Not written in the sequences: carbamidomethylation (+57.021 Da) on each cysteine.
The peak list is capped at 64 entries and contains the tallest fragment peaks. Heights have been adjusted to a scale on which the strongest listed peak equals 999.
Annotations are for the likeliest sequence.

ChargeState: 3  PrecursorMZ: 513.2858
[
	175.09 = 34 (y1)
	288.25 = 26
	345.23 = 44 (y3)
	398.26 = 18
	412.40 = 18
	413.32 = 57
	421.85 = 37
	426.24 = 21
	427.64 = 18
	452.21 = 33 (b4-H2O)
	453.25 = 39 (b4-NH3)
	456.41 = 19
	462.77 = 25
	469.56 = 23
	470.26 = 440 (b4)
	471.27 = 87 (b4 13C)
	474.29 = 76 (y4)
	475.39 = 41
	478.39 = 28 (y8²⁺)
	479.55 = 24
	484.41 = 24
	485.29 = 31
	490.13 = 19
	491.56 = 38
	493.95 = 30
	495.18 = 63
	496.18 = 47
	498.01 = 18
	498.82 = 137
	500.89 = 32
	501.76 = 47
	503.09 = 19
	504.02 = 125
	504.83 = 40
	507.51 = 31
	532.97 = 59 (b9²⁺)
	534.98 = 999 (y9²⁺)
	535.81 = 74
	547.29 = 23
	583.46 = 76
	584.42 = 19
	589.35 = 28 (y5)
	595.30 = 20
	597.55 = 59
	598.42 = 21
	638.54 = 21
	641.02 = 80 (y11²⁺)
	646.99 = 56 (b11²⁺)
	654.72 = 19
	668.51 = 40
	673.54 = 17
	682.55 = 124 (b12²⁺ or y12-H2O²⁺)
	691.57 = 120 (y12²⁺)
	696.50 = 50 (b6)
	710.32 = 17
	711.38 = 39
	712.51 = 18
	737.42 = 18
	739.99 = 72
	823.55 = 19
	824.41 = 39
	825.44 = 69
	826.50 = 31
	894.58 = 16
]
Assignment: RTPDLLPRDEVAR
Match confidence: 99%
Mods: none
Chemical formula: C65H112N22O21
Mass error: -1.1 ppm
Matched intensity: 57%
Observed mass: 1536.836 Da
Residues whose order the peaks leave open: P3-D4, P7-R8

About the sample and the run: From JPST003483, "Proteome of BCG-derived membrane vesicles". The specimen is from Mycobacterium tuberculosis variant bovis BCG. Sample conditions: strain: BCG; material: membrane vesicles; extract: SDS-PAGE in-gel tryptic digest. Enzyme used for proteolysis: trypsin. The instrument in this experiment was LTQ Orbitrap Velos Pro. Fragment masses are of low resolution, good to about 0.5 m/z.